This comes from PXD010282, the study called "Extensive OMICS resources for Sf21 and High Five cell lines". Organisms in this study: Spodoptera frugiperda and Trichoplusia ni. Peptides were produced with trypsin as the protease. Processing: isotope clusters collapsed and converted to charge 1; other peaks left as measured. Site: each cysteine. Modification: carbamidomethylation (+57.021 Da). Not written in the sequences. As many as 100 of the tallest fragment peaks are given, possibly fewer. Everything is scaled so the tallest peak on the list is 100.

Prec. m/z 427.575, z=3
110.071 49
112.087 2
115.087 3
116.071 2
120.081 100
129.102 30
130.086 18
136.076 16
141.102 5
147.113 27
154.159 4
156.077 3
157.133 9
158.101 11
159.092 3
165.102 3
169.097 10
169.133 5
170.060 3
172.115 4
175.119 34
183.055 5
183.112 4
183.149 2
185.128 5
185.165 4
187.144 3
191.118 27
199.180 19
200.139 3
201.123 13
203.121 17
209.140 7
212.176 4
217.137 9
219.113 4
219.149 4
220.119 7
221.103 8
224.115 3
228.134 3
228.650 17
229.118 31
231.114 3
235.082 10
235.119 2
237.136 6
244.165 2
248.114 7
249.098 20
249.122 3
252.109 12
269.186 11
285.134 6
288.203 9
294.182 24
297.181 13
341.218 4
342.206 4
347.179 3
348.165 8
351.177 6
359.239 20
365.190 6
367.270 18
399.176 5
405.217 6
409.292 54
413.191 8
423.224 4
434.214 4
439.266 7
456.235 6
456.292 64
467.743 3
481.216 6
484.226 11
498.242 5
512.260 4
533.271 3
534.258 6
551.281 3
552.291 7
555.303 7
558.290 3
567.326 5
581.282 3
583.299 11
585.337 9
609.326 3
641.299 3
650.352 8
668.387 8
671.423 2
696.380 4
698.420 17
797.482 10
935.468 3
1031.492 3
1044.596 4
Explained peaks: 175.119 (y1); 288.203 (y2); 359.239 (y3); 456.292 (y4); 228.650 (y4^2); 585.337 (y5); 698.420 (y6); 797.482 (y7); 219.113 (b2); 484.226 (b4); 583.299 (b5); 696.380 (b6); 439.266 (y4-NH3); 567.326 (y5-H2O); 1044.596 (y9-H2O); 191.118 (a2); 456.235 (a4); 555.303 (a5); 668.387 (a6); 365.190 (int. QHV); 413.191 (int. FQH); 512.260 (int. FQHV); 110.071 (imm. H); 112.087 (imm. R-NH3); 120.081 (imm. F)
Rank 1: AFQHVLEPALR
How sure: firm, 99%
Mods: none
Monoisotopic mass: 1279.7037 Da
Cleavages seen: 8 of 10
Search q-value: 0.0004
Observed mass: 1279.703 Da
Termini: one end was not made by the enzyme